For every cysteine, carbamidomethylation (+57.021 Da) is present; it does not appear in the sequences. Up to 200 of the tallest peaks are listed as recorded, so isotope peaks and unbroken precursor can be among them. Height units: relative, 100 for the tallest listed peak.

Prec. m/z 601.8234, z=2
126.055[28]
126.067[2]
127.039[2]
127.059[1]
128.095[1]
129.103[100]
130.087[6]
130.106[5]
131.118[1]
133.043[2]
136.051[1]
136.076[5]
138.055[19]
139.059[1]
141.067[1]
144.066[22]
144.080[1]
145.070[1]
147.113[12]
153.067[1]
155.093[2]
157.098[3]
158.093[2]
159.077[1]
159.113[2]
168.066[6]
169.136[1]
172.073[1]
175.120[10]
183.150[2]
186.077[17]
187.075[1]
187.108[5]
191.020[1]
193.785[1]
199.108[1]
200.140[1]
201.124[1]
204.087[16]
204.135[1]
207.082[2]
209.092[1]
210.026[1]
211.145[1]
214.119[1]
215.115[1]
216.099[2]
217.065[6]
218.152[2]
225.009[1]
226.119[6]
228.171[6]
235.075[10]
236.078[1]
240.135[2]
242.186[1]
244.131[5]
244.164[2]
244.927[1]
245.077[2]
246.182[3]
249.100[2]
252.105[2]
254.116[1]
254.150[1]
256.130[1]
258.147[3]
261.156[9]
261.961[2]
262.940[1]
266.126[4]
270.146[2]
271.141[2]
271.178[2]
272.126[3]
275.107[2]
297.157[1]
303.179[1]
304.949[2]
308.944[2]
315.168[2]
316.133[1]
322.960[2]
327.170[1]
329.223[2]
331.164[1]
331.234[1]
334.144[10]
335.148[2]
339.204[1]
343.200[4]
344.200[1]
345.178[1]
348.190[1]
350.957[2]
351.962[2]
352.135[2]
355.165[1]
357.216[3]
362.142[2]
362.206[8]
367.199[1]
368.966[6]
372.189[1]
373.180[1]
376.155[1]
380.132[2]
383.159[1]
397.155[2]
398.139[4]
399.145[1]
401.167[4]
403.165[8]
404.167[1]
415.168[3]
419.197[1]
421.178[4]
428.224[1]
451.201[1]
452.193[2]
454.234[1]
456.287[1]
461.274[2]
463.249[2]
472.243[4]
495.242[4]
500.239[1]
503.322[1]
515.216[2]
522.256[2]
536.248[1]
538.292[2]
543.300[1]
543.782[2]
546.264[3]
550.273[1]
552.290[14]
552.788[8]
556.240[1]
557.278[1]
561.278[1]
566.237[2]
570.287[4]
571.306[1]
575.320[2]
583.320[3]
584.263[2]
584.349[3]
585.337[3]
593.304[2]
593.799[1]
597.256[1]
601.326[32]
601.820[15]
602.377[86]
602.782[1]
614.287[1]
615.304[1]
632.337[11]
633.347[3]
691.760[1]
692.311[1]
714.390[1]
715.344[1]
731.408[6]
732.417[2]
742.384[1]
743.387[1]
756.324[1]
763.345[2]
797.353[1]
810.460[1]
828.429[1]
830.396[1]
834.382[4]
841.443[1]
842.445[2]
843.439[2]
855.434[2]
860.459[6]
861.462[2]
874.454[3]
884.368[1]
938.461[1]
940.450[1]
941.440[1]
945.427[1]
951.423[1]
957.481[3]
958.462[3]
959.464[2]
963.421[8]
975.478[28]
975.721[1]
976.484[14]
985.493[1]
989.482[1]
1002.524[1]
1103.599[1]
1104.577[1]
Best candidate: VKDEVGNVTNK [99%]
Mods: none | Elemental formula: C50H87N15O19 | Calculated mass: 1201.6303 Da | Bonds covered: 10 of 10 | Protein match: Uncharacterized protein (A0A8R1WKH8) | Position in protein: 476-486 | Neutral mass: 1201.632 Da
Fragment annotation: y1-H2O (129.103) | y1-NH3 (130.087) | y1-H2O M+1 (130.106) | y1 (147.113) | b2-NH3 (211.145) | b2 (228.171) | y2-NH3 (244.131) | y2 (261.156) | int(VGN) (271.141) | int(NVT-H2O) (297.157) | int(NVT) (315.168) | b3 (343.200) | b3 M+1 (344.200) | y3-NH3 (345.178) | y3 (362.206) | int(GNVT) (372.189) | int(DEVG) (401.167) | b4-H2O (454.234) | y4 (461.274) | b4 (472.243) | y10-NH3^2+ (543.782) | y10^2+ (552.290) | y10^2+ M+1 (552.788) | b5 (571.306) | y5 (575.320) | parent-NH3^2+ (593.304) | y6 (632.337) | y6 M+1 (633.347) | y7-NH3 (714.390) | y7 (731.408) | y7 M+1 (732.417) | b7 (742.384) | b7 M+1 (743.387) | b8 (841.443) | y8-H2O (842.445) | y8 (860.459) | y8 M+1 (861.462) | y9-NH3 (958.462) | y9-NH3 M+1 (959.464) | y9 (975.478) | y9 M+1 (976.484)

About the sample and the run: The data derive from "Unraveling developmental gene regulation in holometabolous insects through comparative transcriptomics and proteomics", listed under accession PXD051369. Source species: Bombyx mori. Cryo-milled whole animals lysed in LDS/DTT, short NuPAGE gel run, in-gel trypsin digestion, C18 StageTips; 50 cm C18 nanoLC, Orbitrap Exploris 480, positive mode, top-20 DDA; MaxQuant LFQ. Sample conditions: material: whole animal; time: pupa, day 3 post-pupation; stage: pupa. The sample was digested using trypsin. Mass spectrometer: Orbitrap Exploris 480. Fragmentation method: HCD.